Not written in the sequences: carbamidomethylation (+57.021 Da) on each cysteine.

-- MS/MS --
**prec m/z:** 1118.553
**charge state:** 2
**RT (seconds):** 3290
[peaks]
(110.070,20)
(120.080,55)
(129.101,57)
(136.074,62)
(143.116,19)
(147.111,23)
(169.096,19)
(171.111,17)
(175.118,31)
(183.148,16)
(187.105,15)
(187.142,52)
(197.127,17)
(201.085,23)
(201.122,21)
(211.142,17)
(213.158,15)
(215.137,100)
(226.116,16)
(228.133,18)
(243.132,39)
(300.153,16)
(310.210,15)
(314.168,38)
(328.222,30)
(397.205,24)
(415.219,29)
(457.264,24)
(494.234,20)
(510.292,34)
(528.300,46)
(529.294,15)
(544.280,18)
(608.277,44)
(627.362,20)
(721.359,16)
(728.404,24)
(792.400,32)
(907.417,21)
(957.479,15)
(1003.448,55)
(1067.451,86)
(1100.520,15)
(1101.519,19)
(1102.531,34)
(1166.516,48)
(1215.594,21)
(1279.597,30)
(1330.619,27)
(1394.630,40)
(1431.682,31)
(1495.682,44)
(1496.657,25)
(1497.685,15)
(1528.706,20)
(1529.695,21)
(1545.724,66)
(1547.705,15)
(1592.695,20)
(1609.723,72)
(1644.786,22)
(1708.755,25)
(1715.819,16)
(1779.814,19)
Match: TVLEALNTDLVCDAINTAM[Oxidation]R - 99%
Molecular formula: C92H158N26O34S2
Monoisotopic mass: 2235.0875 Da
Cleavages seen: 13 of 19
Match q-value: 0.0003
Peak identities: y1 at 175.118; b2 at 201.122; DAI internal at 300.153; LEA internal at 314.168; y4 at 494.234; y5-CH4SO at 544.280; y5 at 608.277; b6 at 627.362; y6 at 721.359; y7 at 792.400; y8 at 907.417; b9 at 957.479; y9-CH4SO at 1003.448; y9 at 1067.451; y10 at 1166.516; y11 at 1279.597; y12 at 1394.630; y13-CH4SO at 1431.682; y13 at 1495.682; y14-CH4SO at 1545.724; y14-NH3 at 1592.695; y14 at 1609.723

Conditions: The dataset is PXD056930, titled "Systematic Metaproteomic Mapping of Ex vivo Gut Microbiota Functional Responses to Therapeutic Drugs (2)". Conditions of this sample: organism: human gut metagenome; material: feces (ex vivo cultured gut microbiota). enzyme=trypsin. Instrument: Orbitrap Exploris 480, HCD.